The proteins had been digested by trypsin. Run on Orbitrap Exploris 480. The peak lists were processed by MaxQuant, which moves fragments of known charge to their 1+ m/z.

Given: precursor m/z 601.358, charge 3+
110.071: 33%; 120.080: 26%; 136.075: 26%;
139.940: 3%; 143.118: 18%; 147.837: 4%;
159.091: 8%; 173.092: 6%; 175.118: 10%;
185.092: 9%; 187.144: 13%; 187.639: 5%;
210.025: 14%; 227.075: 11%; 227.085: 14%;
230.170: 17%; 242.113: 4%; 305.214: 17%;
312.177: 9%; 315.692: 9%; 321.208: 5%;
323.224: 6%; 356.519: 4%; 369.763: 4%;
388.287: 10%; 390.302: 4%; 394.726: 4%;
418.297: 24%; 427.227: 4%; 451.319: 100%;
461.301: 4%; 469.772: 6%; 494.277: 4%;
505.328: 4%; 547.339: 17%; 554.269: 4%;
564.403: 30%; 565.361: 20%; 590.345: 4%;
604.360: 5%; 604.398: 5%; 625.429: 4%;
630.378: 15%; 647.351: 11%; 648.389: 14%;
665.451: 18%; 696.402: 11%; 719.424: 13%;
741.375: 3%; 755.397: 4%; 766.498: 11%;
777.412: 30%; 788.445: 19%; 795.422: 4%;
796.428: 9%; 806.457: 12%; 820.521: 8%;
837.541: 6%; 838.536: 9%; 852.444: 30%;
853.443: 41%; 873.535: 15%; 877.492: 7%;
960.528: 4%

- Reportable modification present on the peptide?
  Yes, it bears a TMTpro tag on the N-terminus, oxidation on M4 and a TMTpro tag on K11.

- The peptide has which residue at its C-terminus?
  Lysine, symbol K.

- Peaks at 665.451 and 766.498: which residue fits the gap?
  The gap amounts to 101.047; the matching residue is threonine (T) at residue mass 101.048.

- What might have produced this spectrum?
  [+304.2071]-LETM[+15.9949]GIATTIK[+304.2071], probability 99%

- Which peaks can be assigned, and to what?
  451.32 -> y1, 852.44 -> b5, 564.40 -> y2, 777.41 -> b4-H2O, 418.30 -> b1, 788.45 -> b5-CH4SO, 665.45 -> y3, 547.34 -> b2, 305.21 -> intact tag, 630.38 -> b3-H2O, 648.39 -> b3, 766.50 -> y4, 837.54 -> y5, 795.42 -> b4, 390.30 -> a1

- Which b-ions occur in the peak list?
  b1, b2, b3, b4 and b5.

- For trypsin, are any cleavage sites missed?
  None were missed.

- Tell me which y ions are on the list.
  y1, y2, y3, y4 and y5.